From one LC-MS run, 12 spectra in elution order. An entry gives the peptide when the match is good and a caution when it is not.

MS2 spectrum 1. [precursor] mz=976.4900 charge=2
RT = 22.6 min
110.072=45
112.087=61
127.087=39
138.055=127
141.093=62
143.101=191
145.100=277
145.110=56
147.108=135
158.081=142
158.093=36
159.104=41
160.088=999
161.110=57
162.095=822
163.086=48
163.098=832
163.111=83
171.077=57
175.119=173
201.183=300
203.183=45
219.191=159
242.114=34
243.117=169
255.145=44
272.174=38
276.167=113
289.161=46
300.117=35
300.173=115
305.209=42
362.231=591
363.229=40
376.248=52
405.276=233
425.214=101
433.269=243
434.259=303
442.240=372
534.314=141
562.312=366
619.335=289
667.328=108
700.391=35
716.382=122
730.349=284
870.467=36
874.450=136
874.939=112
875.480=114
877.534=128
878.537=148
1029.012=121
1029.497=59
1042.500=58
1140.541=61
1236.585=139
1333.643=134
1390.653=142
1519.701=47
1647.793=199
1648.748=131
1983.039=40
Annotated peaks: {"175.119": "y1 +R", "272.174": "y2 +P", "442.240": "y4 +P[Oxidation]G", "1236.585": "y13", "1333.643": "y14 +P", "667.328": "y14++", "1390.653": "y15 +G", "1519.701": "y16 +E", "362.231": "b1 +[iTRAQ8plex]-G", "433.269": "b2 +A", "562.312": "b3 +E", "619.335": "b4 +G", "716.382": "b5 +P", "870.467": "b7 +PG", "158.093": "y1-NH3", "255.145": "y2-NH3", "425.214": "y4-NH3", "405.276": "a2", "534.314": "a3", "300.117": "int(GEP[Oxidation])", "112.087": "imm. R-NH3", "305.209": "intact tag"}
Possible sequences: {"[iTRAQ8plex]-GAEGPPGPTGQAGEP[Oxidation]GPR": "75%"}

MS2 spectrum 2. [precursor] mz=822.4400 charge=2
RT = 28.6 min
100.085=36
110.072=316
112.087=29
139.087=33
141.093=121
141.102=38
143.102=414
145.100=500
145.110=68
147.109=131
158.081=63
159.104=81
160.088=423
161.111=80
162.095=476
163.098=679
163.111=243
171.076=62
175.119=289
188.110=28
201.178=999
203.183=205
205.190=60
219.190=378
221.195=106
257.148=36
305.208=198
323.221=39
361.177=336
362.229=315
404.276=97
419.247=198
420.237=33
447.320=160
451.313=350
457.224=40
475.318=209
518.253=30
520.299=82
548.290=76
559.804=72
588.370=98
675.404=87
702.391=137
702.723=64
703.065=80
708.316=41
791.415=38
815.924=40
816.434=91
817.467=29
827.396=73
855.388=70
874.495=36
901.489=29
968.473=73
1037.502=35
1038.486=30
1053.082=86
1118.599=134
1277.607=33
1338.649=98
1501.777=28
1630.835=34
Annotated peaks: {"451.313": "y1 +K[iTRAQ8plex]", "588.370": "y2 +H", "675.404": "y3 +S", "419.247": "b1 +[iTRAQ8plex]-N", "548.290": "b2 +E", "708.316": "b3 +C[Carbamidomethyl]", "855.388": "b4 +F", "968.473": "b5 +L", "1037.502": "b6-H2O", "1038.486": "b6-NH3", "520.299": "a2", "827.396": "a4", "110.072": "imm. H", "305.208": "intact tag"}
Possible sequences: {"[iTRAQ8plex]-NEC[Carbamidomethyl]FLSHK[iTRAQ8plex] as its M+1 isotope": "90%"}
Stretches of unproven order: none

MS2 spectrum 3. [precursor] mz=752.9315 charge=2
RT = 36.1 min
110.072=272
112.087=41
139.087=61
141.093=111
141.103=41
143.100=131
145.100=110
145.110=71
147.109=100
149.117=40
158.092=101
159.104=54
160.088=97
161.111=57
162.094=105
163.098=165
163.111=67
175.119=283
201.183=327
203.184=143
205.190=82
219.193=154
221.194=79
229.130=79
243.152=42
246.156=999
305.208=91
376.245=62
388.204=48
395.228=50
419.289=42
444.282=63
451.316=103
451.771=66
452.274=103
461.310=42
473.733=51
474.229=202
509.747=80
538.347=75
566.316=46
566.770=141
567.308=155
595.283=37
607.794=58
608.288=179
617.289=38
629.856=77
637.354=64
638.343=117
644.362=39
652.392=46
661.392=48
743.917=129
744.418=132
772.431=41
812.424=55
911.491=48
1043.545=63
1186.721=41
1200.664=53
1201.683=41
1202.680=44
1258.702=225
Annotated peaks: {"175.119": "y1 +R", "246.156": "y2 +A", "1043.545": "y9", "461.310": "b1 +[iTRAQ8plex]-R", "661.392": "b3 +AE", "451.771": "b5++ +QL", "1258.702": "b8 +LQD", "629.856": "b8++", "158.092": "y1-NH3", "229.130": "y2-NH3", "644.362": "b3-NH3", "772.431": "b4-NH3", "743.917": "precursor-NH3++", "112.087": "imm. R-NH3", "452.274": "b5++ isotope", "744.418": "precursor-NH3++ isotope"}
Possible sequences: {"[iTRAQ8plex]-RAEQLLQDAR as its M+1 isotope": "99%"}
Stretches of unproven order: A2-E3, Q4-L5, L6-D8

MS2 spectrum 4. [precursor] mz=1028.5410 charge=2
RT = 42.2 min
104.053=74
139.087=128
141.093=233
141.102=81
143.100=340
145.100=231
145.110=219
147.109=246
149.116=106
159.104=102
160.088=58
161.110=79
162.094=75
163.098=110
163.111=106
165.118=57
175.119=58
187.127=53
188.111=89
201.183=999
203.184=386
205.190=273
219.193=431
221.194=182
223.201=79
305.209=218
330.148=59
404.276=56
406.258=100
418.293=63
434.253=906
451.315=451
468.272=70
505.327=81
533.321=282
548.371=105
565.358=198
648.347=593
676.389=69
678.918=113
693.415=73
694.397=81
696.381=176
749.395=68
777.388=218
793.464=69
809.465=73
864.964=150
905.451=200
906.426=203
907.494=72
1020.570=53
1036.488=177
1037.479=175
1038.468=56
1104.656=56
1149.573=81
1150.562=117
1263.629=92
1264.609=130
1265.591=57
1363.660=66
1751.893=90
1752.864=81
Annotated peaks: {"451.315": "y1 +K[iTRAQ8plex]", "565.358": "y2 +N", "693.415": "y3 +Q", "434.253": "b1 +[iTRAQ8plex]-E", "533.321": "b2 +V", "648.347": "b3 +D", "777.388": "b4 +E", "905.451": "b5 +Q", "1036.488": "b6 +M", "1149.573": "b7 +L", "1264.609": "b8 +N[Deamidated]", "1363.660": "b9 +V", "676.389": "y3-NH3", "406.258": "a1", "505.327": "a2", "749.395": "a4", "104.053": "imm. M", "305.209": "intact tag"}
Possible sequences: {"[iTRAQ8plex]-EVDEQMLN[Deamidated]VQNK[iTRAQ8plex]": "50%", "[iTRAQ8plex]-EVDEQMLNVQ[Deamidated]NK[iTRAQ8plex]": "35%"}
The peaks do not settle the modification site.

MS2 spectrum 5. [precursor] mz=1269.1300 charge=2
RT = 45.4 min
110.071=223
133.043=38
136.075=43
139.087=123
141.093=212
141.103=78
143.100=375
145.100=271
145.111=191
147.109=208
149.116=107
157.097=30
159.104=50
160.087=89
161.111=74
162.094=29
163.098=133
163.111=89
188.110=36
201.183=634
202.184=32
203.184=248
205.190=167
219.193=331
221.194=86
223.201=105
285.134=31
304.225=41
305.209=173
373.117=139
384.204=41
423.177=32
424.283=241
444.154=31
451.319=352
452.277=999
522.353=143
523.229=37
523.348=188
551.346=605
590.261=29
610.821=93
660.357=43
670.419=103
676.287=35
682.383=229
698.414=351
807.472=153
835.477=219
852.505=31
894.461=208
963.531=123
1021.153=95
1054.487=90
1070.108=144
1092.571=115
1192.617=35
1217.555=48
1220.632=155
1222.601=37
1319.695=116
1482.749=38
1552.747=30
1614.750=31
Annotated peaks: {"451.319": "y1 +K[iTRAQ8plex]", "522.353": "y2 +A", "682.383": "y3 +C[Carbamidomethyl]", "894.461": "y5 +PD", "1054.487": "y6 +C[Carbamidomethyl]", "1217.555": "y7 +Y", "452.277": "b1 +[iTRAQ8plex]-F", "551.346": "b2 +V", "698.414": "b3 +F", "835.477": "b4 +H", "963.531": "b5 +Q", "1092.571": "b6 +E", "1220.632": "b7 +Q", "610.821": "b7++", "1319.695": "b8 +V", "660.357": "b8++", "1482.749": "b9 +Y", "424.283": "a1", "523.348": "a2", "670.419": "a3", "807.472": "a4", "285.134": "int(FH)", "373.117": "int(C[Carbamidomethyl]PD)", "384.204": "int(VFH)", "444.154": "int(PDC[Carbamidomethyl]A)", "110.071": "imm. H", "133.043": "imm. C(cam)", "136.075": "imm. Y", "305.209": "intact tag"}
Possible sequences: {"[iTRAQ8plex]-FVFHQEQVYC[Carbamidomethyl]PDC[Carbamidomethyl]AK[iTRAQ8plex] as its M+1 isotope": "99%"}
Stretches of unproven order: P11-D12

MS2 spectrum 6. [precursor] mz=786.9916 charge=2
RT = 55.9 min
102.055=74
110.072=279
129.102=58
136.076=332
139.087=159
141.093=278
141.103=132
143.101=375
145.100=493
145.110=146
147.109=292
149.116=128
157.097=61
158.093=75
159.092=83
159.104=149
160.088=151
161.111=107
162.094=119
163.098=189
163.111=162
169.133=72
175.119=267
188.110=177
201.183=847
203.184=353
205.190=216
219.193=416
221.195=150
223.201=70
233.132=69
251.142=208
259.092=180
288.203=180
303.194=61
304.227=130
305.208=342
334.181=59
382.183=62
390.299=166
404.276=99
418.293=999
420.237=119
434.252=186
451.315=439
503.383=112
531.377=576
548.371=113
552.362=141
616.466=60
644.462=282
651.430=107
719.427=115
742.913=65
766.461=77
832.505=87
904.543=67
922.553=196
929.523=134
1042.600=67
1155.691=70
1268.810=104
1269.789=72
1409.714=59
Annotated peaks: {"451.315": "y1 +K[iTRAQ8plex]", "929.523": "y5", "1042.600": "y6 +I", "1155.691": "y7 +I", "418.293": "b1 +[iTRAQ8plex]-L", "531.377": "b2 +I", "644.462": "b3 +I", "390.299": "a1", "503.383": "a2", "616.466": "a3", "136.076": "imm. Y", "305.208": "intact tag"}
Possible sequences: {"[iTRAQ8plex]-LIIN[Deamidated]SLYK[iTRAQ8plex]": "75%", "[iTRAQ8plex]-ILIDSIYK[iTRAQ8plex]": "5%"}
Another sequence also explains some of the peaks.

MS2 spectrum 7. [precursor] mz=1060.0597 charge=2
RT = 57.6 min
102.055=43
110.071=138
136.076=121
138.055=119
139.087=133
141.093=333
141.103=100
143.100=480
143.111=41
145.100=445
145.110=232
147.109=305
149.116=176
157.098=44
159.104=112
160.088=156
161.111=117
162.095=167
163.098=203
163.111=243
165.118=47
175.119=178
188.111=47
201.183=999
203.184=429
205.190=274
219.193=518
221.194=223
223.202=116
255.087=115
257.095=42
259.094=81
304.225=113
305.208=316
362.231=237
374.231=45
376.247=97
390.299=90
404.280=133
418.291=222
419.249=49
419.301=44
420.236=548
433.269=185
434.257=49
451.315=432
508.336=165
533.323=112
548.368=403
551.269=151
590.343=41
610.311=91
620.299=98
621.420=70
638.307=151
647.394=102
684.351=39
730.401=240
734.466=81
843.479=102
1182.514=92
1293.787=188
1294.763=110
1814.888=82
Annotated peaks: {"451.315": "y1 +K[iTRAQ8plex]", "508.336": "y2 +G", "621.420": "y3 +L", "420.236": "b1 +[iTRAQ8plex]-D", "638.307": "b3 +MS", "620.299": "b3-H2O", "610.311": "a3", "102.055": "imm. E", "305.208": "intact tag"}
Possible sequences: {"[iTRAQ8plex]-DMSPLSETEMALGK[iTRAQ8plex] as its M+2 isotope": "85%"}
Stretches of unproven order: M2-S3, P4-A11

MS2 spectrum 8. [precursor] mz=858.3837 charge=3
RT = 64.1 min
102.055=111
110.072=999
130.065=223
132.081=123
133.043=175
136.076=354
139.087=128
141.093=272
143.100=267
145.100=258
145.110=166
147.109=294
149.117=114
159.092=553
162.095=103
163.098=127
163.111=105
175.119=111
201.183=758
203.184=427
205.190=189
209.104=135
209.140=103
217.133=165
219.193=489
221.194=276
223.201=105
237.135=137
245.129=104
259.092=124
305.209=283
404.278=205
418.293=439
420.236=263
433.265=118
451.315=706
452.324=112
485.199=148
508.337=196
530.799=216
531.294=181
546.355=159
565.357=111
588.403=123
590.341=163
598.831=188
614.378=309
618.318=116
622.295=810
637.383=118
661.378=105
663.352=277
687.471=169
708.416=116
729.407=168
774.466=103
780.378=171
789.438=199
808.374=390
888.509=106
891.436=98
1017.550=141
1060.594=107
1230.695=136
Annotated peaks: {"451.315": "y1 +K[iTRAQ8plex]", "614.378": "y2 +Y", "729.407": "y3 +N[Deamidated]", "420.236": "b1 +[iTRAQ8plex]-D", "622.295": "b3 +SD", "808.374": "b4 +W", "780.378": "a4", "102.055": "imm. E", "133.043": "imm. C(cam)", "136.076": "imm. Y", "159.092": "imm. W", "305.209": "intact tag"}
Possible sequences: {"[iTRAQ8plex]-DSDWPFC[Carbamidomethyl]SDEDWN[Deamidated]YK[iTRAQ8plex]": "75%"}

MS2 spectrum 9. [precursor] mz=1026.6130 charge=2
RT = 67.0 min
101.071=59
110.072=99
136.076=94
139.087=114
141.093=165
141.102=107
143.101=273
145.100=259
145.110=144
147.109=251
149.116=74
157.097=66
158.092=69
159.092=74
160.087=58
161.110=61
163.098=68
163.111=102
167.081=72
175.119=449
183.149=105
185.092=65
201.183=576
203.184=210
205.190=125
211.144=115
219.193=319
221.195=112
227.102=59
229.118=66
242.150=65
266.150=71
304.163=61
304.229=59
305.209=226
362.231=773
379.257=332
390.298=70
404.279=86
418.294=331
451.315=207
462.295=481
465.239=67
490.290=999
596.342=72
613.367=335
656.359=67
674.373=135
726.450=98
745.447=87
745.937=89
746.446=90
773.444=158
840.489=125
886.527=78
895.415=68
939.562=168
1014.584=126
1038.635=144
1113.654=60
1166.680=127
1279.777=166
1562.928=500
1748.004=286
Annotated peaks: {"175.119": "y1 +R", "304.163": "y2 +E", "613.367": "y5 +PIV", "726.450": "y6 +L", "840.489": "y7 +N", "939.562": "y8 +V", "1038.635": "y9 +V", "1166.680": "y10 +Q", "1279.777": "y11 +L", "1562.928": "y14 +PSV", "362.231": "b1 +[iTRAQ8plex]-G", "490.290": "b2 +Q", "674.373": "b4 +PS", "773.444": "b5 +V", "886.527": "b6 +L", "1014.584": "b7 +Q", "1113.654": "b8 +V", "158.092": "y1-NH3", "596.342": "y5-NH3", "656.359": "b4-H2O", "462.295": "a2", "745.447": "a5", "157.097": "int(PS-CO)", "167.081": "int(PS-H2O)", "183.149": "int(LP-CO)", "185.092": "int(PS)", "211.144": "int(LP)", "229.118": "int(VE)", "242.150": "int(LQ)", "101.071": "imm. Q"}
Possible sequences: {"[iTRAQ8plex]-GQPSVLQVVNLPIVER": "99%"}
Precursor mass error: +3.3 ppm | Stretches of unproven order: P3-S4, P12-V14

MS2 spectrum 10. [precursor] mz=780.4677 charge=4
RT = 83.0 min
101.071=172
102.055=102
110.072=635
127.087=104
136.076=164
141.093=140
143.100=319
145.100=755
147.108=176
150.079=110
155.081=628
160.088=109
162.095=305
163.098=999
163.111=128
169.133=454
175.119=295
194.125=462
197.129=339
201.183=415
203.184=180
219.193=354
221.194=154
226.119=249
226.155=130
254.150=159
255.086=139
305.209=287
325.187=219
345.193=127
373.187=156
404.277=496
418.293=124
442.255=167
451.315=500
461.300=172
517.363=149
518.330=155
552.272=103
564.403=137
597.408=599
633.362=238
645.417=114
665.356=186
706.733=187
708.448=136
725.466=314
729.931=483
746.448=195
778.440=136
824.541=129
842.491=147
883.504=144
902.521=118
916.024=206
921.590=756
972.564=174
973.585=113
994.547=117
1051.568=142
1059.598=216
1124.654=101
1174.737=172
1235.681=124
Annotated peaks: {"175.119": "y1 +R", "597.408": "y5", "725.466": "y6 +Q", "824.541": "y7 +V", "921.590": "y8 +P", "461.300": "y8++", "1174.737": "y11 +PGV", "552.272": "b2 +[iTRAQ8plex]-SC[Carbamidomethyl]", "665.356": "b3 +L", "778.440": "b4 +I", "729.931": "b7++ +TFK[iTRAQ8plex]", "842.491": "b10++ +PGA", "916.024": "b11++ +F", "972.564": "b12++ +I", "708.448": "y6-NH3", "226.119": "int(PGA)", "254.150": "int(PGV)", "325.187": "int(PVQ)", "373.187": "int(PGAF)", "101.071": "imm. Q"}
Possible sequences: {"[iTRAQ8plex]-SC[Carbamidomethyl]LITFK[iTRAQ8plex]PGAFIPGVPVQPVLLR as its M+1 isotope": "99%"}
Stretches of unproven order: S1-C2, T5-K7, P8-A10, P13-V15, P19-L22

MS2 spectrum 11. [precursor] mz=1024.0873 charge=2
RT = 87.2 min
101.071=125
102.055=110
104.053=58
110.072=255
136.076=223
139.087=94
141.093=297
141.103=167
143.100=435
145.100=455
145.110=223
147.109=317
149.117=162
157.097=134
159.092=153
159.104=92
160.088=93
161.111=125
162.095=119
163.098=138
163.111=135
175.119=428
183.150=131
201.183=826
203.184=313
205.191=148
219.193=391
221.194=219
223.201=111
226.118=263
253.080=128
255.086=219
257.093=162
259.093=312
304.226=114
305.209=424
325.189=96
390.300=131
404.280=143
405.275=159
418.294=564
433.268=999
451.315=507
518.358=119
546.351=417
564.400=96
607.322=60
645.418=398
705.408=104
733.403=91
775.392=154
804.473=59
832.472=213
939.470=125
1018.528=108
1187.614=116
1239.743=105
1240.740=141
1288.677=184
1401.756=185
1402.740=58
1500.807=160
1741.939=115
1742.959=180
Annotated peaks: {"175.119": "y1 +R", "775.392": "y6", "1187.614": "y10", "1288.677": "y11 +T", "1401.756": "y12 +L", "1500.807": "y13 +V", "433.268": "b1 +[iTRAQ8plex]-Q", "546.351": "b2 +I", "645.418": "b3 +V", "405.275": "a1", "518.358": "a2", "101.071": "imm. Q", "102.055": "imm. E", "305.209": "intact tag"}
Possible sequences: {"[iTRAQ8plex]-QIVLTGILEQVVNC[Carbamidomethyl]R as its M+1 isotope": "99%"}
Stretches of unproven order: G6-E9, Q10-C14

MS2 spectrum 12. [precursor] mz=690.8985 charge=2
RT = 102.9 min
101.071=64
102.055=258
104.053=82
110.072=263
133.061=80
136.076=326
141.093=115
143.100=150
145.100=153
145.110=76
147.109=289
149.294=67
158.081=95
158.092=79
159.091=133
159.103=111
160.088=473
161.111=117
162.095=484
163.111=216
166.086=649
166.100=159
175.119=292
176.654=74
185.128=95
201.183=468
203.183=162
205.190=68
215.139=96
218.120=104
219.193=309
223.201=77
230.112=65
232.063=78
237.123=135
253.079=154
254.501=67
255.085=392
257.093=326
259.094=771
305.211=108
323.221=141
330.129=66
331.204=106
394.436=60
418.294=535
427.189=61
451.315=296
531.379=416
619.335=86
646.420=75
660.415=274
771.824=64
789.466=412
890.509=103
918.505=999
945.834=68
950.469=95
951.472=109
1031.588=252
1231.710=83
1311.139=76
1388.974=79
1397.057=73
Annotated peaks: {"166.086": "y1 +F", "237.123": "y2 +A", "418.294": "b1 +[iTRAQ8plex]-L", "531.379": "b2 +L", "660.415": "b3 +E", "789.466": "b4 +E", "918.505": "b5 +E", "1031.588": "b6 +I", "890.509": "a5", "102.055": "imm. E", "305.211": "intact tag"}
Possible sequences: {"[iTRAQ8plex]-LLEEEIIAF": "99%"}
Precursor mass error: -2.2 ppm | Cleavage: one end was not made by the enzyme | Stretches of unproven order: none

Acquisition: Species sampled: Homo sapiens. Conditions of this sample: material: uterosacral ligament connective tissue. Proteins were subjected to digestion with trypsin. Acquired on Q Exactive.